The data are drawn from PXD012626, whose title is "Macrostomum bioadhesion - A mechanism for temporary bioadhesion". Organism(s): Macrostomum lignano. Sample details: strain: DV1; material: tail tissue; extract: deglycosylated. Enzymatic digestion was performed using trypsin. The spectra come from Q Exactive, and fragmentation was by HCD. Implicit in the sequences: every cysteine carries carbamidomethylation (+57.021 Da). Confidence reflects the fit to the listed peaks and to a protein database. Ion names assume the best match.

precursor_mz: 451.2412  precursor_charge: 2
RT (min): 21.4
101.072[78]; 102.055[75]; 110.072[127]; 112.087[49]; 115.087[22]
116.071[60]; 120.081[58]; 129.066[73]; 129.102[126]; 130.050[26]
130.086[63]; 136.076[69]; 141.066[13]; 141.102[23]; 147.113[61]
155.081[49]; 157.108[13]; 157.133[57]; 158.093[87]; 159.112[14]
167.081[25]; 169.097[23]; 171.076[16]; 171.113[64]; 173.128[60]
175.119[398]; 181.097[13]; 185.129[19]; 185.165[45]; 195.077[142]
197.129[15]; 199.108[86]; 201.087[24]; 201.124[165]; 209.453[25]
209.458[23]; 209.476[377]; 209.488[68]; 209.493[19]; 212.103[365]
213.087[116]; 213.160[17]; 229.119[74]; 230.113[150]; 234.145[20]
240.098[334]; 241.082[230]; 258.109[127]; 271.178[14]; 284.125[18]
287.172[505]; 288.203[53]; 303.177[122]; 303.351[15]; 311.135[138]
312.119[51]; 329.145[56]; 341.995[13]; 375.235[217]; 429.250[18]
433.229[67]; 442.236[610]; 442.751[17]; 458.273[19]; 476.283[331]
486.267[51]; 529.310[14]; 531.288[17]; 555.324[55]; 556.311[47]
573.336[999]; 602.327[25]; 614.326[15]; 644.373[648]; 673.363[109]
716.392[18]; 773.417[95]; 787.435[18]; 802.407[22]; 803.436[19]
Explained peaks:
ion	m/z
y1	175.119
y2	288.203
y3	375.235
y4	476.283
y5	573.336
y5++	287.172
y6	644.373
y7	773.417
b2	258.109
b3	329.145
y1-H2O	157.108
y1-NH3	158.093
y2-NH3	271.178
y4-H2O	458.273
y5-H2O	555.324
y5-NH3	556.311
b2-H2O	240.098
b2-NH3	241.082
b3-H2O	311.135
b3-NH3	312.119
a1	101.072
a2	230.113
precursor-H2O++	442.236
int(AP-CO)	141.102
int(AP)	169.097
int(PT-CO)	171.113
int(SL-CO)	173.128
int(PT-H2O)	181.097
int(PT)	199.108
int(EA)	201.087
int(SL)	201.124
E immonium	102.055
R-NH3 immonium	112.087
Matches:
1. QEAPTSLR: almost certain
Chemical formula: C37H64N12O14
Monoisotopic mass: 900.4665 Da
Backbone bonds with an ion: 7 of 7
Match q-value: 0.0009
Measured neutral mass: 900.468 Da